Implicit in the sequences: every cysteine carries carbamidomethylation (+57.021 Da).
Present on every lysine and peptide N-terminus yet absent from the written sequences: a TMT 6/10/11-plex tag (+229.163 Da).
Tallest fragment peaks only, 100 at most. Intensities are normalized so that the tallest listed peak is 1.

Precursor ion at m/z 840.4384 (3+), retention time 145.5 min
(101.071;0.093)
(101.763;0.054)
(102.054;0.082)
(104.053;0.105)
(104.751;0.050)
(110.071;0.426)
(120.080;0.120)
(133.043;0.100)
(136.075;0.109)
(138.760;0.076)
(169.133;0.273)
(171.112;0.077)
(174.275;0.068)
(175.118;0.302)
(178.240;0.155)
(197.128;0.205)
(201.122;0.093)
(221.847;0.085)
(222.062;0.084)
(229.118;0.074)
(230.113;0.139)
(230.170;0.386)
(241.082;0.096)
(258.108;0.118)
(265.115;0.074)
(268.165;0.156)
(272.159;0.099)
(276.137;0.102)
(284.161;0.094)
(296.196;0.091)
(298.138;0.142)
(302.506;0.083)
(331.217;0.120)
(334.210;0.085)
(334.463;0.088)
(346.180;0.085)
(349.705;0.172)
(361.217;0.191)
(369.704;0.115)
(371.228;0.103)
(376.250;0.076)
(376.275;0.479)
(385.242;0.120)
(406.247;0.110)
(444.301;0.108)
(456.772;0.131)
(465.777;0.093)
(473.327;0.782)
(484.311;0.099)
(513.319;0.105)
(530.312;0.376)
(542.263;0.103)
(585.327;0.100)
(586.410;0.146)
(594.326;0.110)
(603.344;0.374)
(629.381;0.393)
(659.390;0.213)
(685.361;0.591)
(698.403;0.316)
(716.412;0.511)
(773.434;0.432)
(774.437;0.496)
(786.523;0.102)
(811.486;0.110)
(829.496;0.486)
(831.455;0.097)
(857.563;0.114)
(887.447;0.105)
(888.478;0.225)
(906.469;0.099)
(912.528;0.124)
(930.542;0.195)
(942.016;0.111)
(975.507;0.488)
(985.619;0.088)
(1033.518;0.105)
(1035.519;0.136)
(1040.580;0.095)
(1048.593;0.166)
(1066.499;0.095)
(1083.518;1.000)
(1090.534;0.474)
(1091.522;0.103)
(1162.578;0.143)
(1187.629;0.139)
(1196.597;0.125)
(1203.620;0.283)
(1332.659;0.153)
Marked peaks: b(5) = 716.412 | y(9) = 975.507 | b(6) = 829.496 | y(10) = 1090.534 | b(4) = 629.381 | whole tag = 230.170 | b(3) = 530.312 | y(5) = 603.344 | b(5)-18 = 698.403 | y(1) = 175.118 | y(11) = 1203.620 | y(8) = 888.478 | b(7) = 930.542 | y(3) = 361.217 | y(12) = 1332.659 | b(7)-18 = 912.528 | b(6)-18 = 811.486 | y(7) = 831.455 | Imm-Q = 101.071 | Imm-E = 102.054
Best candidate: SVNVSLTQEELDSGLDELSVR
Match probability: 99%
Not ruled out: -
Calculated mass: 2518.2965 Da
Precursor error: -1.3 ppm
Bonds covered: 14 of 20
Species: Felis catus
Order taken from the database: S1-N3, Q8-E9, L15-D16, E17-L18, S19-V20

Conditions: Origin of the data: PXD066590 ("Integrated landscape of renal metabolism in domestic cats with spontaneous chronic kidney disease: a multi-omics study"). Taxon: Felis catus. Sample conditions: material: kidney cortex. Protein cleavage by trypsin. Mass spectrometer used: Orbitrap Fusion Lumos.